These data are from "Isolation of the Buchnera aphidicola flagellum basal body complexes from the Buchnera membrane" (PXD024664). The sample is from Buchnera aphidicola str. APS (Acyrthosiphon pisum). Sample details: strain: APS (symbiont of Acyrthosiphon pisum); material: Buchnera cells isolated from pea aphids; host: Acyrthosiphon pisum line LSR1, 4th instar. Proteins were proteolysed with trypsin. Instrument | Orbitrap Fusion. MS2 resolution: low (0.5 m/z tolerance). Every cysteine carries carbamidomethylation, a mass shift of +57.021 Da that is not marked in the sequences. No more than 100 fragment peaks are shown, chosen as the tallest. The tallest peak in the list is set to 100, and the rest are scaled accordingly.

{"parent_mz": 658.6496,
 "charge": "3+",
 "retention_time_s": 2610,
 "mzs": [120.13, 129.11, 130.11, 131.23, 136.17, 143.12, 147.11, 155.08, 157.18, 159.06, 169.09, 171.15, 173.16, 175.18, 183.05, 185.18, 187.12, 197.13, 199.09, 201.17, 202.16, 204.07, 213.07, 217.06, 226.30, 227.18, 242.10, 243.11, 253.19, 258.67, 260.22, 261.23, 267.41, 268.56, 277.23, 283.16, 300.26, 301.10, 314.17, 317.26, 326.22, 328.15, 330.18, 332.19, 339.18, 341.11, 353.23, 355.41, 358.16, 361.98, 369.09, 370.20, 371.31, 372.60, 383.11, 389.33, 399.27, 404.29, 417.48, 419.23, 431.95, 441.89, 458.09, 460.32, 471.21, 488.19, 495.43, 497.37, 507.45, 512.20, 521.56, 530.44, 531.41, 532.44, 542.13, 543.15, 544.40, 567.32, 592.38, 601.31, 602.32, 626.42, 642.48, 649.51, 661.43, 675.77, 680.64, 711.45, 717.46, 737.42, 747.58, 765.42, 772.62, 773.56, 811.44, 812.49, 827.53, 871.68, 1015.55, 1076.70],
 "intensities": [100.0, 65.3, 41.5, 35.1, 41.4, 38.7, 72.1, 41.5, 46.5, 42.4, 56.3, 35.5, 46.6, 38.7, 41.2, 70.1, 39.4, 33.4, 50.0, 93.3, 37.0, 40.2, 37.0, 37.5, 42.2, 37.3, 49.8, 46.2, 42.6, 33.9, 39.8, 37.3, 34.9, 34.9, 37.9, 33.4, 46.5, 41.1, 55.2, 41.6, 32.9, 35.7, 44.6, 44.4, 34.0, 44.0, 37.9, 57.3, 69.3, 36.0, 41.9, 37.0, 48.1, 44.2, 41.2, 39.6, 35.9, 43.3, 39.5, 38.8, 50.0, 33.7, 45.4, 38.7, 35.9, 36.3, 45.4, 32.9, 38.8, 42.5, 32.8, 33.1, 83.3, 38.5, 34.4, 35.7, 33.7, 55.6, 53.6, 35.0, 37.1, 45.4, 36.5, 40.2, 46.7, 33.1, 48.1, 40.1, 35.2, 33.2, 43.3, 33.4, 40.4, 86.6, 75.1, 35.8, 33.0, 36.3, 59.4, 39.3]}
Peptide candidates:
#1 EVMSDFQNPVM[Oxidation]LYSIGK - 75%
#2 EVM[Oxidation]SDFQNPVMLYSIGK - 25%
The doubt is over which residue is modified.
Protein: Sulfate adenylyltransferase subunit 2 (cysD, P57499)
Residues: 22-38
Annotated peaks under the best match: 120.13 is immonium F | 136.17 is immonium Y | 147.11 is y1 | 201.17 is a2 | 204.07 is y2 | 317.26 is y3 | 332.19 is a3 | 404.29 is y4 | 512.20 is y9++ | 567.32 is y5 | 827.53 is y7